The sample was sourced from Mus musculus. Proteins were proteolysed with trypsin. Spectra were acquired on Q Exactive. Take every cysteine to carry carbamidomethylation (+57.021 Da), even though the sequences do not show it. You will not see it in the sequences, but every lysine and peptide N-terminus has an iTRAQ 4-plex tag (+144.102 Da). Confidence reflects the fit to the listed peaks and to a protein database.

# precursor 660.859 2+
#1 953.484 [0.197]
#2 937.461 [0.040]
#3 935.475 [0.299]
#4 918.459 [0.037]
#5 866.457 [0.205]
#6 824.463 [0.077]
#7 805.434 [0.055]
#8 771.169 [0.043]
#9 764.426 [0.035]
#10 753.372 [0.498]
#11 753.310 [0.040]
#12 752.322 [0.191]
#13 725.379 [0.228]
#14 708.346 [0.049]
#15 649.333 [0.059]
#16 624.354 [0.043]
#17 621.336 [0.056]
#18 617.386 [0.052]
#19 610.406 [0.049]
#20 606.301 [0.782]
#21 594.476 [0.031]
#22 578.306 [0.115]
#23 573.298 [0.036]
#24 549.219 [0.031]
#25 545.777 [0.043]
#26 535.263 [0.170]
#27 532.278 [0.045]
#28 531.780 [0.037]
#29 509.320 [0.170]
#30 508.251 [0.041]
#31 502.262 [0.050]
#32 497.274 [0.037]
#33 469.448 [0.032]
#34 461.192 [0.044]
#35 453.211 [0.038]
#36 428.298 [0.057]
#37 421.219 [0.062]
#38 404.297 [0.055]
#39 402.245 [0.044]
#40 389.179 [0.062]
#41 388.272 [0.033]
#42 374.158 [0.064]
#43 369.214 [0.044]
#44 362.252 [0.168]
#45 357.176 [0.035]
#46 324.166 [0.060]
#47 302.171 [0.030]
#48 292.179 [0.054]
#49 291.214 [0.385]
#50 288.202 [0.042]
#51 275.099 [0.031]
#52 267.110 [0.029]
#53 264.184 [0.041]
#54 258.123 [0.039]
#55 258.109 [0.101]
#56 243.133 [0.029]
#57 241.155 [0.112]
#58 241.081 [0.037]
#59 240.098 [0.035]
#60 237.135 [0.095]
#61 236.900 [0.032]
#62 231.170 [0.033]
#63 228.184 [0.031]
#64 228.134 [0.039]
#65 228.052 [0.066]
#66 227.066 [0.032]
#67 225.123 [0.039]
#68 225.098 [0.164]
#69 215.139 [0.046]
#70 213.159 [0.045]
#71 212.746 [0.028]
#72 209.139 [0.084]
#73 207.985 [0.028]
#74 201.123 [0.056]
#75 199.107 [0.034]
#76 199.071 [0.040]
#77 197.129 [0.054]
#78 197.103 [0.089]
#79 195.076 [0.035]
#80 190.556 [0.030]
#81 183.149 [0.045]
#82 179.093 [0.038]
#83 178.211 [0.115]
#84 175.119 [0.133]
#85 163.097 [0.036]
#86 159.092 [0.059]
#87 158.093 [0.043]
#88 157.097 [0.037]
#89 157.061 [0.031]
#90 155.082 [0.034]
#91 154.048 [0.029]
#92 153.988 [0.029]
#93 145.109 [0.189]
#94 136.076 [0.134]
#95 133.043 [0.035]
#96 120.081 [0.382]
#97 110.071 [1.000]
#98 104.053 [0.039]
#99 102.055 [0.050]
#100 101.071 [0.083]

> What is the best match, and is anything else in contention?
FENAFLSHVI (confidence 0.99)

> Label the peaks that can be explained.
* 102.06 = imm. E
* 110.07 = imm. H
* 120.08 = imm. F
* 145.11 = tag ion
* 197.10 = SH-CO internal
* 201.12 = LS internal
* 209.14 = HV-CO internal
* 213.16 = y2-H2O
* 225.10 = SH internal
* 231.17 = y2
* 237.14 = HV internal
* 264.18 = a1
* 292.18 = b1
* 324.17 = SHV internal
* 421.22 = b2
* 535.26 = b3
* 545.78 = b8++
* 578.31 = a4
* 606.30 = b4
* 725.38 = a5
* 753.37 = b5
* 866.46 = b6
* 935.48 = b7-H2O
* 953.48 = b7

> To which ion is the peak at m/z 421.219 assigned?
What appears at m/z 421.219 is b2, namely the first 2 residues (FE), charge 1+.

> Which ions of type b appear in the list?
b1, b2, b3, b4, b5, b6, b7 and b8.

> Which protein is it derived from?
ATP synthase F(1) complex subunit alpha, mitochondrial (Atp5f1a, Q03265), residues 507 to 516.

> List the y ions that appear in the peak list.
y2.